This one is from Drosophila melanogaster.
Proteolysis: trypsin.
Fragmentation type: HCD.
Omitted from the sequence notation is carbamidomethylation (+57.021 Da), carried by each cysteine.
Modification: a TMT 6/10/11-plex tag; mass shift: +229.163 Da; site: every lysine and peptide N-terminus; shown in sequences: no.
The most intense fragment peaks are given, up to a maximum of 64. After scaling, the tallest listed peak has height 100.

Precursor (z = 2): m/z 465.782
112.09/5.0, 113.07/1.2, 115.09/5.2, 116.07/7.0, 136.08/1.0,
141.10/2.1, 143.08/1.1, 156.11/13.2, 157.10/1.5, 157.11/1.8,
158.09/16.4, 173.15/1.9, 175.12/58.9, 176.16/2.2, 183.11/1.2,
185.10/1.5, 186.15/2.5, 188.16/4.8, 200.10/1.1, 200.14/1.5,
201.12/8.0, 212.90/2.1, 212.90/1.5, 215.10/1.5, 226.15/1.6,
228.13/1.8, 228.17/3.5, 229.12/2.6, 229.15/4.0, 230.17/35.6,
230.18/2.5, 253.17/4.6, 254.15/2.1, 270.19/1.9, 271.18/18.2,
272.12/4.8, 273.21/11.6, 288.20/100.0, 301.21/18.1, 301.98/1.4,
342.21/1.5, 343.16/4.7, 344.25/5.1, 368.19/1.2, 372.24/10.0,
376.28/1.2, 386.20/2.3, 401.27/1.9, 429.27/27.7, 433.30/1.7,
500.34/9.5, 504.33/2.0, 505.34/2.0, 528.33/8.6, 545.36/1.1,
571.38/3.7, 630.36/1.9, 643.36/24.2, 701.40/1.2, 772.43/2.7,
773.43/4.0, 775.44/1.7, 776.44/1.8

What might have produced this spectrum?
1. AAGVDLR (99%)

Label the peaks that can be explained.
175.12 -> y1 +R, 288.20 -> y2 +L, 630.36 -> y6, 301.21 -> b1 +A, 372.24 -> b2 +A, 429.27 -> b3 +G, 528.33 -> b4 +V, 643.36 -> b5 +D, 157.11 -> y1-H2O, 158.09 -> y1-NH3, 270.19 -> y2-H2O, 271.18 -> y2-NH3, 386.20 -> y3-NH3, 273.21 -> a1, 344.25 -> a2, 401.27 -> a3, 500.34 -> a4, 157.10 -> internal GV, 201.12 -> internal DL-CO, 215.10 -> internal VD, 228.13 -> internal AGV, 229.12 -> internal DL, 272.12 -> internal GVD, 343.16 -> internal AGVD, 112.09 -> immonium R-NH3, 230.17 -> whole tag

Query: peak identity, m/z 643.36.
The ion b5 accounts for m/z 643.36: the first 5 residues (AAGVD), charge 1+.

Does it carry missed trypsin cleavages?
None present.

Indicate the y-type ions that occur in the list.
y1, y2 and y6.